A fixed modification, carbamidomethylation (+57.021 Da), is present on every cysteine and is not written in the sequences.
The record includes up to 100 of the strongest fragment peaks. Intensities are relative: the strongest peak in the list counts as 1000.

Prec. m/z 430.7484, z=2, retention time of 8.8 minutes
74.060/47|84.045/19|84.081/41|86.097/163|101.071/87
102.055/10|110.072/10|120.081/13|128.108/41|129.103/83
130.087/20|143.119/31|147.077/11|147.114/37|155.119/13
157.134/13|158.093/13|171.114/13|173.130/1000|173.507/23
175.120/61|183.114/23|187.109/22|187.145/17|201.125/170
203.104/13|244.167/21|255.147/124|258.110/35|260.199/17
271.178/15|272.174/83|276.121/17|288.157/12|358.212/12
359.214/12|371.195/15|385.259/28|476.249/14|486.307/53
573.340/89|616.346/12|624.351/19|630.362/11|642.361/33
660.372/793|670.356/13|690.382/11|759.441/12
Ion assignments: y1 +R at 175.120, y2 +P at 272.174, y3 +I at 385.259, y4 +T at 486.307, y5 +S at 573.340, y6 +S at 660.372, y7 +V at 759.441, b2 +TV at 201.125, b3 +S at 288.157, y1-NH3 at 158.093, y2-NH3 at 255.147, y6-H2O at 642.361, b2-H2O at 183.114, a1 at 74.060, a2 at 173.130, int VS at 187.109, int SST-H2O at 258.110, int SST at 276.121, imm(L/I) at 86.097
Plausible peptides: {"TVSSTIPR": "high"}
Modifications: none | Formula: C36H65N11O13 | Calculated monoisotopic mass: 859.4763 Da | Share of listed intensity explained: 81% | Bond coverage: 7 of 7 | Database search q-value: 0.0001 | Stretches of unproven order: none

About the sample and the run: Sampled organism(s): Saccharomyces cerevisiae. Conditions of this sample: method: nano C18 LC, Orbitrap Fusion DDA, label-free. Digestion of the proteins employed trypsin. The peptide ions were fragmented by HCD.